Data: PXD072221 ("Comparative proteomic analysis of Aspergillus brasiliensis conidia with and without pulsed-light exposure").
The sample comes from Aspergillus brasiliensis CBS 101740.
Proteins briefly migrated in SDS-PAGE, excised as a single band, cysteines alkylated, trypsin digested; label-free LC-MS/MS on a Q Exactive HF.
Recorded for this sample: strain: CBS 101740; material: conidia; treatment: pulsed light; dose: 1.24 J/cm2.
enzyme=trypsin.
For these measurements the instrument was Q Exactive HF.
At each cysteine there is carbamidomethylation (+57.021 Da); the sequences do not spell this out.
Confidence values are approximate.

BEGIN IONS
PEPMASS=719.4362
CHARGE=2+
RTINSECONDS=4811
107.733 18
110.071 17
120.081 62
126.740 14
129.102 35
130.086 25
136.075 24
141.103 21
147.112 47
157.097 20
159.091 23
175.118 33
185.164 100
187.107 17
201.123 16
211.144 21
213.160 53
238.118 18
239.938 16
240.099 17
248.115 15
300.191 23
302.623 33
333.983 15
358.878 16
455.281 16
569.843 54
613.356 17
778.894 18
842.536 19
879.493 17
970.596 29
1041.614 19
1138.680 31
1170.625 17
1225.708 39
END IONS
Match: VISPAQQLLEVIK, probability 99%
Modifications: none; Mass error: -1.7 ppm; Cleavages seen: 6 of 12; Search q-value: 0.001; From protein: SH3 domain-containing protein (ASPBRDRAFT_182487, A0A1L9UCU0); Residues: 128-140; Species: Aspergillus brasiliensis; Precursor neutral mass: 1436.858 Da; Order not shown by the fragments: V1-I2, Q7-I12
Peak labels:
y1 +K	147.112
y7	842.536
y8 +Q	970.596
y9 +A	1041.614
y10 +P	1138.680
y10++	569.843
y11 +S	1225.708
y11++	613.356
b2 +VI	213.160
b3 +S	300.191
y1-H2O	129.102
y1-NH3	130.086
a2	185.164
int(IS)	201.123